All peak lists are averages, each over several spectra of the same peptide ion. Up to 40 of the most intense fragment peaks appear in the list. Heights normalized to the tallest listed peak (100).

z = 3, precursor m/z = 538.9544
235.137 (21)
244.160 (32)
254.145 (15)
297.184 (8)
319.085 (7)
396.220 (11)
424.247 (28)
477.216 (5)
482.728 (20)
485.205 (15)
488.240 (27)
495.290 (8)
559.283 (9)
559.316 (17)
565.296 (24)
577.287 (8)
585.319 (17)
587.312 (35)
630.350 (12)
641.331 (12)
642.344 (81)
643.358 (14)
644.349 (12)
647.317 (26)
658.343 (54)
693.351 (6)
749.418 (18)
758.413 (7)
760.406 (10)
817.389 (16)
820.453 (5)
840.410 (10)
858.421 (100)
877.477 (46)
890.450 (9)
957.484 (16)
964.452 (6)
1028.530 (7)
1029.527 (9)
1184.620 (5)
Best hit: VYAPGVAVSEGNGGLPK
Probability: 99%
Molecular formula: C72H115N19O23
Share of listed intensity explained: 64%
Bonds covered: 9 of 16
Residues whose order the peaks leave open: V1-A3, S9-E10, N12-L15, P16-K17
Matched peaks: 235.14 a2, 244.16 y2, 254.15 int. PGV, 424.25 int. PGVAV, 488.24 b5, 559.32 a6, 585.32 y6, 587.31 b6, 630.35 a7, 641.33 y14++, 642.34 y7, 643.36 y7 iso1, 658.34 b7, 840.41 y9-H2O, 858.42 y9, 957.48 y10, 1028.53 y11, 1184.62 y13

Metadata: Sample organism: Zea mays. Peptides were fragmented with CID.